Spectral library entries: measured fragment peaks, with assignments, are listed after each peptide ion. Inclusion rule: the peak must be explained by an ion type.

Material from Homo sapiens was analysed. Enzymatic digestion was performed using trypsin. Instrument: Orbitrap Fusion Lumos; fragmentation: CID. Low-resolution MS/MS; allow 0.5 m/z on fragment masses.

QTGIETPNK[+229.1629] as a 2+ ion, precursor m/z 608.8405
• 599.97,1000 p-H2O^2
• 587.32,802 y3
• 490.25,490 y2
• 688.43,304 y4
• 817.46,255 y5
• 588.34,153 y3+i
• 383.13,121 b4-NH3
• 529.23,69 b5
• 630.23,68 b6
• 400.19,66 b4
• 987.55,61 y7
• 512.23,60 b5-NH3
• 612.22,53 b6-H2O
• 689.35,53 y4+i
• 494.28,53 y7^2
• 511.22,49 b5-H2O
• 818.46,48 y5+i
• 544.81,31 y8^2
• 376.18,30 y1
• 230.06,29 b2
• 382.13,28 b4-H2O
• 988.52,26 y7+i
• 631.18,24 b6+i
• 213.04,22 b2-NH3
• 530.18,21 b5+i
Confidence: 0.99

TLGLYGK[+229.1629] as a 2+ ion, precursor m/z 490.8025
• 596.34,1000 y3
• 433.30,812 y2
• 385.20,384 b4
• 766.44,321 y5
• 357.22,263 a4
• 548.32,258 b5
• 530.28,214 b5-H2O
• 597.31,204 y3+i
• 272.14,191 b3
• 187.14,140 a2
• 481.86,131 p-H2O^2
• 383.77,124 y5^2
• 215.11,117 b2
• 434.30,97 y2+i
• 376.23,89 y1
• 767.40,82 y5+i
• 367.17,80 b4-H2O
• 520.28,67 a5
• 709.40,51 y4
• 549.29,49 b5+i
• 531.26,45 b5-H2O+i
• 386.22,43 b4+i
• 587.22,30 b6-H2O
• 605.27,27 b6
• 710.34,13 y4+i
• 368.20,11 b4-H2O+i
Confidence: 0.99

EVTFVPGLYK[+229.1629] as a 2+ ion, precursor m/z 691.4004
• 806.46,1000 y5
• 576.27,365 b5
• 558.27,150 b5-H2O
• 807.45,149 y5+i
• 539.30,99 y2
• 459.17,80 b4-H2O
• 843.42,71 b8
• 548.26,67 a5
• 477.20,56 b4
• 376.31,54 y1
• 403.69,50 y5^2
• 905.57,47 y6
• 559.16,28 b5-H2O+i
• 1006.58,27 b9
• 709.32,21 y4
• 540.28,21 y2+i
• 844.55,20 b8+i
• 906.52,13 y6+i
• 478.24,12 b4+i
• 377.23,10 y1+i
Confidence: 0.99